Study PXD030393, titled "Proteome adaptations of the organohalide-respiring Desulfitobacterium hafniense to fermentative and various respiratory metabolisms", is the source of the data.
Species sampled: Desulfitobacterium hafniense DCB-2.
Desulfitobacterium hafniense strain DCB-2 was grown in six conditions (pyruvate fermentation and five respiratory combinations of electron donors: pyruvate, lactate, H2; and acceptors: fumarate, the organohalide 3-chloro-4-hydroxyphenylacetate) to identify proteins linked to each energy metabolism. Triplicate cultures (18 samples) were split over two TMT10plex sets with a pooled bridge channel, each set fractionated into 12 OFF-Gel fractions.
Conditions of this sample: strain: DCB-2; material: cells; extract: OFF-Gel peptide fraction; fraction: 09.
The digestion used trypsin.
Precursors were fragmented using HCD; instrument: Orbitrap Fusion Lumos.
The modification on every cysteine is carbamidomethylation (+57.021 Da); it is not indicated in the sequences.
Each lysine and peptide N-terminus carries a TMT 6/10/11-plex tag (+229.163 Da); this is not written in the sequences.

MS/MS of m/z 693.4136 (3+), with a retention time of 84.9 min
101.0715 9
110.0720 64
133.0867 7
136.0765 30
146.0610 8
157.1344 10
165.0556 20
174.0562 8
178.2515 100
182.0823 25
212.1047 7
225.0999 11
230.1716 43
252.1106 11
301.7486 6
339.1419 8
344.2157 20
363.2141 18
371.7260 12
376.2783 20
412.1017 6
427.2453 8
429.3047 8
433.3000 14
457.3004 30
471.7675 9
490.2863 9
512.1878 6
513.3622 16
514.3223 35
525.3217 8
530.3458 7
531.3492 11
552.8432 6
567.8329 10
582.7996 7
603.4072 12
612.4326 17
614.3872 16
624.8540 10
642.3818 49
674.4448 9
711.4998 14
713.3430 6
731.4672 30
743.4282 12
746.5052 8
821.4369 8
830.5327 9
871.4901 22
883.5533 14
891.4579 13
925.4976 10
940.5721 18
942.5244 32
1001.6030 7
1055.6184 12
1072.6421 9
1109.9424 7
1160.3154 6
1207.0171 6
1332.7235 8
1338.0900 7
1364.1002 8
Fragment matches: 376.28 y(1) +K | 433.30 y(2) +G | 603.41 y(4) +GL | 674.44 y(5) +A | 731.47 y(6) +G | 830.53 y(7) +V | 1001.60 y(9) +GN | 513.36 b(3) +ALV | 612.43 b(4) +V | 711.50 b(5) +V | 883.55 b(7) +GD | 940.57 b(8) +G | 567.83 b(10)^2 +HG | 624.85 b(11)^2 +N | 252.11 int GHG | 110.07 H immonium | 230.17 tag ion
What it could be:
1. ALVVVGDGHGNVGAGLGK - 0.99
Mods: only the fixed ones; Bonds covered: 13 of 17; From protein: Small ribosomal subunit protein uS5 (rpsE, B8G1Y3); Position in protein: 35-52; Specificity: one end was not made by the enzyme; Residues whose order the peaks leave open: A1-V3, G6-D7, G15-L16